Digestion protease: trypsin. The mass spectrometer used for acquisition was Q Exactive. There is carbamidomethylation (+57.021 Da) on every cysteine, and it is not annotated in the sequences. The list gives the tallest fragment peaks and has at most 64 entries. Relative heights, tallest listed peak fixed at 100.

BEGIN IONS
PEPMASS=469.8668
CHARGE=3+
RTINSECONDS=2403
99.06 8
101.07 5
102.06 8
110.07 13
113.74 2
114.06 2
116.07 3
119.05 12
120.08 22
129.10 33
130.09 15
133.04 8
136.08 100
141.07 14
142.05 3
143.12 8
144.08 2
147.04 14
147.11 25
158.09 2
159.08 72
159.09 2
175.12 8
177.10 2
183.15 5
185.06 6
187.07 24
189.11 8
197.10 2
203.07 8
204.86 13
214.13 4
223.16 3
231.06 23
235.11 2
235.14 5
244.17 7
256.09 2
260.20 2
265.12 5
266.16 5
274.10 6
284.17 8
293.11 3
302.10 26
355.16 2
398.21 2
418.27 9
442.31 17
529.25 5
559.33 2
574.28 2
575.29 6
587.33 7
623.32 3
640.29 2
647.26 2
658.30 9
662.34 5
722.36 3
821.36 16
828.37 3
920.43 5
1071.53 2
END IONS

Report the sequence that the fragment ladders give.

Precursor m/z 469.8668, charge 3+, neutral mass 1406.579 Da.

y series, reading in from the C-terminus, initial value water plus a proton (19.018):
y1 147.11: +128.09 = K
y2 284.17: +137.06 = H
y3 398.21: +114.04 = N
y4 529.25: +131.04 = M
y5 658.30: +129.05 = E
y6 821.36: +163.06 = Y
y7 920.43: +99.07 = V
Step from the final y ion to the whole peptide (MH+): 487.16 = residues not identified by this step

Beginning at a proton (1.007), read the b ions from the N-terminus:
b? 187.07: +186.06 = a gap that may be W, or A + D, or E + G (this step gives no order)
b? 302.10: +115.03 = D

Across the two ladders, b 302.10 to the complement of y 920.43: 186.06 = a gap that may be W, or A + D, or E + G (this step gives no order)

Partial sequence: [gap 186.06]D[gap 186.06]VYEMNHK.

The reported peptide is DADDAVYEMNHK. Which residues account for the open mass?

186.06: DA, 186.064 by calculation
186.06: DA, 186.064 by calculation
Total: 1406.577 Da calculated, 1406.579 Da from the precursor.

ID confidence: 0.99
Peak identities: E immonium 102.06 | H immonium 110.07 | y1-H2O 129.10 | y1-NH3 130.09 | Y immonium 136.08 | y1 147.11 | a2 159.08 | b2 187.07 | int DD-CO 203.07 | int DD 231.06 | int YE-CO 265.12 | y2-H2O 266.16 | a3 274.10 | y2 284.17 | int YE 293.11 | b3 302.10 | y3 398.21 | y4 529.25 | y5-H2O 640.29 | y5 658.30 | y6 821.36 | y7 920.43